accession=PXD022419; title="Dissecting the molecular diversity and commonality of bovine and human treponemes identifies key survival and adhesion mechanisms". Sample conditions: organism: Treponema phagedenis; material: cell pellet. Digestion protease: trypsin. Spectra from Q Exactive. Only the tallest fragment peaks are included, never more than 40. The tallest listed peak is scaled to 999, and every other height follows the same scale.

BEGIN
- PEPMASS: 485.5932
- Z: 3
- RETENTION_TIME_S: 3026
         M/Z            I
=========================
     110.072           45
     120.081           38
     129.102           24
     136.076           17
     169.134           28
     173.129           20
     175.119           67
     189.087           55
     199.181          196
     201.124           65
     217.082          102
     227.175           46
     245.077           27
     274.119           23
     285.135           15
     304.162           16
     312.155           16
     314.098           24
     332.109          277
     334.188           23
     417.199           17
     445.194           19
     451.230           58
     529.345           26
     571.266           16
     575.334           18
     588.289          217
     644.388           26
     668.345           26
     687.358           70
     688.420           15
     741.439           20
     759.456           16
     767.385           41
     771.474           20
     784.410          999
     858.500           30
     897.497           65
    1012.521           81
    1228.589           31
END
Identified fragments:
- 784.410: y6
- 332.109: internal-SED
- 588.289: y4
- 199.181: a2
- 217.082: internal-SE
- 1012.521: y8
- 687.358: y5
- 175.119: y1
- 897.497: y7
- 201.124: internal-LS
- 451.230: y3
- 189.087: internal-SE-CO
- 227.175: b2
- 110.072: imm H
- 767.385: y6-NH3
- 120.081: imm F
- 1228.589: y10
- 245.077: internal-ED
- 314.098: internal-SED-H2O
- 334.188: internal-PVH
- 173.129: internal-LS-CO
- 445.194: internal-LSED
- 571.266: y4-NH3
- 304.162: y2
- 285.135: internal-HF
Sequence: LLSEDIPVHFER - 0.99
PTMs: none
Elemental formula: C66H103N17O20
Monoisotopic mass: 1453.7565 Da
Error: +0.9 ppm
Intensity explained: 89%
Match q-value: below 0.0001
Protein match: alpha-L-fucosidase (TPHV1_30156, A0A0B7GZZ5)
Protein positions: 377-388